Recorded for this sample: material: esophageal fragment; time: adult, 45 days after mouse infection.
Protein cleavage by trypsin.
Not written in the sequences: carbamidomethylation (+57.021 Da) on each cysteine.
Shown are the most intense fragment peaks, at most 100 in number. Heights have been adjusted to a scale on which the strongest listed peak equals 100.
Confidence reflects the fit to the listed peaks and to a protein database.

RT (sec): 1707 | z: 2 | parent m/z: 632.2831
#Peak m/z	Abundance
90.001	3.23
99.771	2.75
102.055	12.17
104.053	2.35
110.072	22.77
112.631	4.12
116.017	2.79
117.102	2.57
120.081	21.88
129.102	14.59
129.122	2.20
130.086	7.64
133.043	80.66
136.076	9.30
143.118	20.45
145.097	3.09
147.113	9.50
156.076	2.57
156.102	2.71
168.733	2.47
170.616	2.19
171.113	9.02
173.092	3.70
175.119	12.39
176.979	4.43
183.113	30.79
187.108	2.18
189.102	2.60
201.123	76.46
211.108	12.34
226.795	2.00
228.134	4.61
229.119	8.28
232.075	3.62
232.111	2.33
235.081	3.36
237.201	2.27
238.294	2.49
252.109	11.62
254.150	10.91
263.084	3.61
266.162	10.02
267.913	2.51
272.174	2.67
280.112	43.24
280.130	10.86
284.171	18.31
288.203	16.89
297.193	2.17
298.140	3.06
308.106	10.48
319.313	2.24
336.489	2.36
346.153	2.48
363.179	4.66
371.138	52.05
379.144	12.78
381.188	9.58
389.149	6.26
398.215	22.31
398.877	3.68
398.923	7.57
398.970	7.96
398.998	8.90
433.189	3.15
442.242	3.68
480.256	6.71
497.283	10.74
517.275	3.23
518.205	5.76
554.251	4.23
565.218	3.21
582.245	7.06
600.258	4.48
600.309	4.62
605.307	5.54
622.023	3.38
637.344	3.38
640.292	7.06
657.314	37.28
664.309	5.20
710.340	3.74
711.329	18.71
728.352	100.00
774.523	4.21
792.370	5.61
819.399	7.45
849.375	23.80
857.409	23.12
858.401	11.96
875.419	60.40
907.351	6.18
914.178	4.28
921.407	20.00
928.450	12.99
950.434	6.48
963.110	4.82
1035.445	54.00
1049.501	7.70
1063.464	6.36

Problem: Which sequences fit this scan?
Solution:
1. EVCFACVNHK: firm

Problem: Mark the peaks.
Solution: a1 at 102.055, H immonium at 110.072, F immonium at 120.081, y1-H2O at 129.102, y1-NH3 at 130.086, C(cam) immonium at 133.043, y1 at 147.113, a2 at 201.123, b2-H2O at 211.108, b2 at 229.119, int(AC) at 232.075, int(NH) at 252.109, y2-H2O at 266.162, int(CF-CO) at 280.112, y2 at 284.171, int(CF) at 308.106, b3-H2O at 371.138, int(CFA) at 379.144, y3-NH3 at 381.188, b3 at 389.149, y3 at 398.215, y4-NH3 at 480.256, y4 at 497.283, b4-H2O at 518.205, y5-NH3 at 640.292, y5 at 657.314, y6-NH3 at 711.329, y6 at 728.352, y7-NH3 at 858.401, y7 at 875.419, y8 at 1035.445
Probably co-isolated: RGEVYEDVDGSESSNPR (3+), giving y1 at 175.119, y2 at 272.174, b4 at 442.242, b5 at 605.307, b7 at 849.375, b9 at 1063.464